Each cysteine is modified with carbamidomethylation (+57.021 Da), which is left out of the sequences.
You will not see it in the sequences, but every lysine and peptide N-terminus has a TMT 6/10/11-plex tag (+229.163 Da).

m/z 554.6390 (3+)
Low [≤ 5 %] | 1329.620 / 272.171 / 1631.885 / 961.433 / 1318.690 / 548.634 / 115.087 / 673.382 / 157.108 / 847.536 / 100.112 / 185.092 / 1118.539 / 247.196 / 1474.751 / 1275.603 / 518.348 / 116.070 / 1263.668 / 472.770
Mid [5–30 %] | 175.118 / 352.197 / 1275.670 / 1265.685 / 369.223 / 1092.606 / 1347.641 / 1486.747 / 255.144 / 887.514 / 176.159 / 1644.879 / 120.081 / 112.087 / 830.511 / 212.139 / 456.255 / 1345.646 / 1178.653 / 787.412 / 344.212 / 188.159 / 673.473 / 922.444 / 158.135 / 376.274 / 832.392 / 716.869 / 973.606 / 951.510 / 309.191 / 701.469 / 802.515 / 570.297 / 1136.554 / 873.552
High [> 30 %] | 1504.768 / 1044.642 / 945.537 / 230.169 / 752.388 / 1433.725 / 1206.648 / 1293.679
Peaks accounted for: 175.118 -> y_1 +R, 272.171 -> y_2 +P, 369.223 -> y_3 +P, 456.255 -> y_4 +S, 570.297 -> y_5 +N, 832.392 -> y_7 +DF, 961.433 -> y_8 +E, 1318.690 -> y_9 +K, 344.212 -> b_1 +N, 701.469 -> b_2 +K, 830.511 -> b_3 +E, 945.537 -> b_4 +D, 1092.606 -> b_5 +F, 1206.648 -> b_6 +N, 1293.679 -> b_7 +S, 157.108 -> y_1-H2O, 255.144 -> y_2-NH3, 352.197 -> y_3-NH3, 1275.670 -> b_7-H2O, 673.473 -> a_2, 802.515 -> a_3, 1178.653 -> a_6, 1265.685 -> a_7, 548.634 -> precursor-H2O^3, 112.087 -> immonium R-NH3, 120.081 -> immonium F, 230.169 -> intact tag
Best match: NKEDFNSPPR 99%
Calculated mass: 1660.8939 Da
Precursor mass error: +0.8 ppm
Explained intensity: 47%
Cleavages seen: 9 of 9
From protein: AAA+ ATPase domain-containing protein (NEMVEDRAFT_v1g159788, A7RKK0)
Location: 4369-4378
Organism: Nematostella vectensis

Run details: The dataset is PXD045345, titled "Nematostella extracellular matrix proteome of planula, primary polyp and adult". Sample: Nematostella vectensis. Sample conditions: material: decellularized mesoglea (extracellular matrix). Digestion was done with trypsin. These spectra were measured on Q Exactive.